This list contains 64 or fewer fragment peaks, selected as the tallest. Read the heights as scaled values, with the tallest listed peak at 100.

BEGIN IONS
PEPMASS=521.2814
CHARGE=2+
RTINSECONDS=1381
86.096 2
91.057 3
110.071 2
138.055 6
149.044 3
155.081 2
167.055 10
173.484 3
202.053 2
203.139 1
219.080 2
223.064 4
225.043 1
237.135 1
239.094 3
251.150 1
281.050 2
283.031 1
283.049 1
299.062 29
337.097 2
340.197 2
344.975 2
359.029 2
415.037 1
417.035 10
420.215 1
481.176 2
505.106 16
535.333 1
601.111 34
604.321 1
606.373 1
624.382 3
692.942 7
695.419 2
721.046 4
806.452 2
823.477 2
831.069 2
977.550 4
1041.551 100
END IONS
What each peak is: 203.139 [y2 +LA], 340.197 [y3 +H], 624.382 [y6 +GKV], 695.419 [y7 +A], 823.477 [y8 +Q], 219.080 [b2 +AM[Oxidation]], 420.215 [b8^2], 806.452 [y8-NH3], 155.081 [b2-CH4SO], 1041.551 [precursor], 86.096 [immonium L/I], 110.071 [immonium H]
Assignment: AM[Oxidation]QAGKVHLA
How sure: 90%
Molecular formula: C44H76N14O13S
Share of listed intensity explained: 43%
Cleavages seen: 5 of 9
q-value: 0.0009
Source protein: Ankyrin repeat domain-containing protein 63 (ANKRD63, C9JTQ0)
Protein positions: 19-28
Observed mass: 1040.548 Da
Stretches of unproven order: A1-M2, G5-V7, L9-A10

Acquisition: The sample originates from Homo sapiens. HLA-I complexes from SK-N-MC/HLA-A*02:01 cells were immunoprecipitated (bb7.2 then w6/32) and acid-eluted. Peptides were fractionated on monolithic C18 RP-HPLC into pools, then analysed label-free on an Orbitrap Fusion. Experimental condition: run type: fraction series; strain: SK-N-MC expressing HLA-A*02:01; material: cells; health: Ewing sarcoma; treatment: untreated; extract: HLA class I peptides (bb7.2 immunoprecipitation); fraction: 4. The peptides were measured without protease digestion. Source instrument: Orbitrap Fusion.